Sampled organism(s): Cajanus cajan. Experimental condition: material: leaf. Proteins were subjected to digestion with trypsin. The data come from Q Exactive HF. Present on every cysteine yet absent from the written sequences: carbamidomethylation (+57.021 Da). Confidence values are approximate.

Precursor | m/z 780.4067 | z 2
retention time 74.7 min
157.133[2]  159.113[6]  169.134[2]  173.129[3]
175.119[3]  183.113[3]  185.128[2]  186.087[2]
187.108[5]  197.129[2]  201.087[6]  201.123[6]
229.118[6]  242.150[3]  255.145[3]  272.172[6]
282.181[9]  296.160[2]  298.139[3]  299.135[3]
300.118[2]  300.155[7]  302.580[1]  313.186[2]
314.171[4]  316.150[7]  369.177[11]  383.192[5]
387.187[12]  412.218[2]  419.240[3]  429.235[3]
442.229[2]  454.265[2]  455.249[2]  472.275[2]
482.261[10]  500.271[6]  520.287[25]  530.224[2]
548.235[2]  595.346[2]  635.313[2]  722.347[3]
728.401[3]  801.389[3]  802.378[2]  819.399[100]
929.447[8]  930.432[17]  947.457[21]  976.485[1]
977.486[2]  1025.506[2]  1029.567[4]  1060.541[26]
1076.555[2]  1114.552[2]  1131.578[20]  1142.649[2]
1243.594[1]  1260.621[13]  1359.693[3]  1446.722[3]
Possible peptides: {"ISVEALQPSDTFPR": 0.99}
Molecular formula: C69H110N18O23; Matched intensity: 89%; Backbone bonds with an ion: 13 of 13; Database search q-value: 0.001; Source protein: Glycine cleavage system P protein (KK1_004834, A0A151TYW0); Protein's organism: Cajanus cajan; Neutral mass: 1558.799 Da; Order not shown by the fragments: none
Interpreted peaks: 175.12 -> y1, 272.17 -> y2, 419.24 -> y3, 520.29 -> y4, 635.31 -> y5, 722.35 -> y6, 819.40 -> y7, 947.46 -> y8, 1060.54 -> y9, 1131.58 -> y10, 1260.62 -> y11, 1359.69 -> y12, 1446.72 -> y13, 201.12 -> b2, 429.24 -> b4, 500.27 -> b5, 255.15 -> y2-NH3, 801.39 -> y7-H2O, 802.38 -> y7-NH3, 929.45 -> y8-H2O, 930.43 -> y8-NH3, 1114.55 -> y10-NH3, 1243.59 -> y11-NH3, 183.11 -> b2-H2O, 282.18 -> b3-H2O, 482.26 -> b5-H2O, 595.35 -> b6-H2O, 173.13 -> a2, 472.28 -> a5, 157.13 -> internal-AL-CO, 159.11 -> internal-SV-CO, 185.13 -> internal-AL, 187.11 -> internal-SV, 201.09 -> internal-EA, 229.12 -> internal-VE, 242.15 -> internal-LQ, 296.16 -> internal-EAL-H2O, 298.14 -> internal-SVE-H2O, 300.12 -> internal-PSD, 300.16 -> internal-VEA, 313.19 -> internal-ALQ, 314.17 -> internal-EAL, 316.15 -> internal-SVE, 387.19 -> internal-SVEA, 442.23 -> internal-EALQ, 548.24 -> internal-PSDTF